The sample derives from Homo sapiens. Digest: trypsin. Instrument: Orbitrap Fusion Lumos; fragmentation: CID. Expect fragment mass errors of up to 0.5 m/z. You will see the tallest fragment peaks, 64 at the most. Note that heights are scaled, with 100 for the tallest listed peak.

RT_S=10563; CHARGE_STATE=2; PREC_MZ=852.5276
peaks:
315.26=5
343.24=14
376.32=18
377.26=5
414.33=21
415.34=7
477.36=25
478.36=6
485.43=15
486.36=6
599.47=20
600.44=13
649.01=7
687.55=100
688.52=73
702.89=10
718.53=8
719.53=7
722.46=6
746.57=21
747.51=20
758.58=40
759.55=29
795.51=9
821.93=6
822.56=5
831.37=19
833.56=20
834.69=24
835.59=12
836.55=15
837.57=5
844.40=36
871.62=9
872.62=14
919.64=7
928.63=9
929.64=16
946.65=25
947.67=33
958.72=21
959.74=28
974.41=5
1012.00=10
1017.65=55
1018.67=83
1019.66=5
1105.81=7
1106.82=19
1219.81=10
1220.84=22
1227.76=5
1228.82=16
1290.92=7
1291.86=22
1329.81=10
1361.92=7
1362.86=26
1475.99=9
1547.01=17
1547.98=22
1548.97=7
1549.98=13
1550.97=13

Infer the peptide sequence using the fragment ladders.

Precursor (2+) at m/z 852.5276: neutral mass 1703.041 Da.

y series, read from the C-terminus, starting from water plus a proton (19.018):
y1 376.32: +357.30 = K(+229.16)
y2 477.36: +101.04 = T
y4 687.55: +210.19 = possibly L/I + P
y5 758.58: +71.03 = A
y6 871.62: +113.04 = L/I
y7 958.72: +87.10 = S
y8 1105.81: +147.09 = F
y9 1219.81: +114.00 = N
y10 1290.92: +71.11 = A
y11 1361.92: +71.00 = A
Difference between MH+ and the last y ion: 342.13 = L/I with the terminal +229.16

Beginning at a proton (1.007), read the b ions from the N-terminus:
b1 343.24: +342.23 = L/I with the terminal +229.16
b2 414.33: +71.09 = A
b3 485.43: +71.10 = A
b4 599.47: +114.04 = N
b5 746.57: +147.10 = F
b6 833.56: +86.99 = S
b7 946.65: +113.09 = L/I
b8 1017.65: +71.00 = A
b10 1227.76: +210.11 = possibly L/I + P
The whole peptide (MH+ - H2O) lies 458.28 above the last b ion, matching possibly K(+229.16) + T

These singly charged ions give only part of the sequence: [TMT6plex]-LAANFSLA<210.11>TK[TMT6plex]. L = Leu or Ile.

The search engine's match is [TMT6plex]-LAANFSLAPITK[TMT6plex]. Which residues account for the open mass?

PI accounts for the 210.11 gap (calc. 210.137).
Total: 1703.039 Da calculated, 1703.041 Da from the precursor.

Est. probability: 99%
Fragment annotation:
376.32: y1
477.36: y2
687.55: y4
758.58: y5
871.62: y6
958.72: y7
1105.81: y8
1219.81: y9
1290.92: y10
1361.92: y11
343.24: b1
414.33: b2
485.43: b3
599.47: b4
746.57: b5
833.56: b6
946.65: b7
1017.65: b8
1227.76: b10
928.63: b7-H2O
929.64: b7-NH3
315.26: a1
718.53: a5
844.40: precursor-NH3++
377.26: y1 isotope
415.34: b2 isotope
478.36: y2 isotope
486.36: b3 isotope